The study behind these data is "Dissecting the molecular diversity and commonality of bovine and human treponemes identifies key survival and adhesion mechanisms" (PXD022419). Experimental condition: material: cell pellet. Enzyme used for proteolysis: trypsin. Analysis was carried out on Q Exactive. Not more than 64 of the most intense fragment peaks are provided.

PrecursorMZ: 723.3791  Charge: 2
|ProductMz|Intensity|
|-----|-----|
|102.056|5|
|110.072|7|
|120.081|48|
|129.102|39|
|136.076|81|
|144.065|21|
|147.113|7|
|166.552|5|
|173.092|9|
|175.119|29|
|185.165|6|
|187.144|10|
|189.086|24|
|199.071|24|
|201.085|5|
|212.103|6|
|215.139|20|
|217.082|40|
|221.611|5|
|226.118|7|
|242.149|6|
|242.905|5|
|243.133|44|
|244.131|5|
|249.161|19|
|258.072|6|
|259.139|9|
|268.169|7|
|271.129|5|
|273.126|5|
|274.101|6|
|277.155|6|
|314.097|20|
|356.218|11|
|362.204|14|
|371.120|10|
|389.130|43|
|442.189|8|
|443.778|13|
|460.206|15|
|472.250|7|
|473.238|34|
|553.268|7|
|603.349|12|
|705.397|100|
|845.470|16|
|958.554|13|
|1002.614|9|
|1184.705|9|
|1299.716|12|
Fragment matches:
147.11,y1
362.20,y3
603.35,y5
845.47,y7
958.55,y8
217.08,b2
389.13,b4
129.10,y1-18
472.25,y4-18
473.24,y4-17
199.07,b2-18
314.10,b3-18
371.12,b4-18
189.09,a2
274.10,TDG internal
356.22,IEI internal
102.06,E immonium
Suggested sequence: DTDGVIEIIQNTK - 0.99
PTMs: none
Elemental formula: C61H104N16O24
Monoisotopic mass: 1444.7409 Da
Mass error: +1.9 ppm
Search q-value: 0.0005
From protein: DUF4097 domain-containing protein (FUT82_13025, A0AAE6IUY7)
Protein positions: 37-49
Residues whose order the peaks leave open: D1-T2, D3-G4, E7-I8, I9-Q10, N11-T12